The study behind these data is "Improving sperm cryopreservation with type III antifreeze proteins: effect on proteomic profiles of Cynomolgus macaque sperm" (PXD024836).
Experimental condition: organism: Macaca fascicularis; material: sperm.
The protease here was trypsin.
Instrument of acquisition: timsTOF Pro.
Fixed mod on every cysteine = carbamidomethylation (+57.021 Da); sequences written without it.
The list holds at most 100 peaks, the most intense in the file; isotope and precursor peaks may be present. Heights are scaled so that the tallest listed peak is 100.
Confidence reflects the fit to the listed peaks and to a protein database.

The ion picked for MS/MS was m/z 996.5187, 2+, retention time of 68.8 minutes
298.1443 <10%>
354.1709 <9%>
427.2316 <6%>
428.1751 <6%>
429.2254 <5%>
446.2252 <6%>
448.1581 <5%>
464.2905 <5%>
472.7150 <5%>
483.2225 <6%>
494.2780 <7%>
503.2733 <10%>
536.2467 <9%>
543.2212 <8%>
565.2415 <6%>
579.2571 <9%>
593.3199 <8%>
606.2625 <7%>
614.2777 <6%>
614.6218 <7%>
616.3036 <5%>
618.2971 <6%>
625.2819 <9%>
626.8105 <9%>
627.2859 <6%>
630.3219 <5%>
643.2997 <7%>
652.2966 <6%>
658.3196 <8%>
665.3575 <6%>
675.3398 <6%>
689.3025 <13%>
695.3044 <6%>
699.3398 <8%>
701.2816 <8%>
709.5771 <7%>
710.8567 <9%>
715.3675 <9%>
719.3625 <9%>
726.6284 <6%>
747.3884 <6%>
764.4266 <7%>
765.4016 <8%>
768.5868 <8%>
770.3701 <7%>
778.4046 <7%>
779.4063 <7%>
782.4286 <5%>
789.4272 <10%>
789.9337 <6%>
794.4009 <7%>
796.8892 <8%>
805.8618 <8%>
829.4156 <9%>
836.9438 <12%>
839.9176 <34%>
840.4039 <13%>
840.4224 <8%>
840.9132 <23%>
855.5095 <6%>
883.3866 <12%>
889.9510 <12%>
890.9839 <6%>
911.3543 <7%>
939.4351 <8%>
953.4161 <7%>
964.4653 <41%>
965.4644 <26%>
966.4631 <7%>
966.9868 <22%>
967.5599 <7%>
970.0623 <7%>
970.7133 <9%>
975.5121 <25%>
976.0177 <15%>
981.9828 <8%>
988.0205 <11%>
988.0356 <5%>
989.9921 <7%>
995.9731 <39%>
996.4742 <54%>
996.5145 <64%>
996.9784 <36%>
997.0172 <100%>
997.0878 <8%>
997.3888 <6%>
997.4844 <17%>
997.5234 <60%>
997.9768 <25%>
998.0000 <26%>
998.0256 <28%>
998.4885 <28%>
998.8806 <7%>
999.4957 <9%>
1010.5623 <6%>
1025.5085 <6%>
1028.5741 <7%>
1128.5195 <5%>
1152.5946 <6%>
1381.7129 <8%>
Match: LTVPAEK[+43.0058]FVPEVDTFTR, 40%
What each peak is: b5-18 = 464.2905 | b6-18 = 593.3199 | b7-18 = 764.4266 | b7-17 = 765.4016 | b7 = 782.4286 | y14(2+) = 839.9176 | y14(2+)+i = 840.4224 | y8 = 964.4653 | y8+i = 965.4644 | y8+2i = 966.4631 | precursor-17(2+) = 988.0205 | precursor(2+) = 996.5145 | precursor(2+)+i = 997.0172 | b9-18 = 1010.5623 | b9 = 1028.5741 | y11 = 1381.7129